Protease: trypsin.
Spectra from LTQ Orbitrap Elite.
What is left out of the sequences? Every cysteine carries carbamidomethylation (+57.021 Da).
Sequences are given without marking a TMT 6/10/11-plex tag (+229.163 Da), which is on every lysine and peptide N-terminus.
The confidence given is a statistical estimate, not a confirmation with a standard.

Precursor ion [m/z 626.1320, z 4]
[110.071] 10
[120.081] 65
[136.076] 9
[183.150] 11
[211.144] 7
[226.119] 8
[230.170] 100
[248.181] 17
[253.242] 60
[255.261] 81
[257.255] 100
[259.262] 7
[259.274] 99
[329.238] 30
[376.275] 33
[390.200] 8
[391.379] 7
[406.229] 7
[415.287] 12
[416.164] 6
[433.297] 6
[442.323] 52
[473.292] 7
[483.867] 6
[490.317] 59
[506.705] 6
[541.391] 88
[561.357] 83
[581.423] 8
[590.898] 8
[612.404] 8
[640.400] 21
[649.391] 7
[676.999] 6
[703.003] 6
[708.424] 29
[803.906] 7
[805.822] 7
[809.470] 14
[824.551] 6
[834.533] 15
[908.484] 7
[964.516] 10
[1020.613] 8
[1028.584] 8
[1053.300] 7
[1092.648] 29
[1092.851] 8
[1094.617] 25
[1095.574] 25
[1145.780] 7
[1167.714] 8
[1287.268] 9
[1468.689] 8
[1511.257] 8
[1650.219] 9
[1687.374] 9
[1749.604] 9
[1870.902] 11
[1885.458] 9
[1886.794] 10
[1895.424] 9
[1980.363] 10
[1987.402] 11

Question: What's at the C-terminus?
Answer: It is lysine (K).

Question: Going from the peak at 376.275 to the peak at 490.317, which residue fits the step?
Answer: The gap comes to 114.042. The residue that fits is asparagine (N), residue mass 114.043.

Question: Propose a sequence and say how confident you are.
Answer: VIVPQGKPISQSTFANK (confidence 99%)

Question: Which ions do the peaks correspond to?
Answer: 376.275 [y1] | 490.317 [y2] | 561.357 [y3] | 708.424 [y4] | 809.470 [y5] | 329.238 [b1] | 442.323 [b2] | 541.391 [b3] | 590.898 [b7++] | 473.292 [y2-NH3] | 640.400 [int(PQGK)] | 120.081 [imm. F] | 230.170 [tag ion]

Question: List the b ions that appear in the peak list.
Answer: b1, b2, b3 and b7.

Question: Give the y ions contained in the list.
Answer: y1, y2, y3, y4 and y5.

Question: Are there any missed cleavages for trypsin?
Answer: There are none.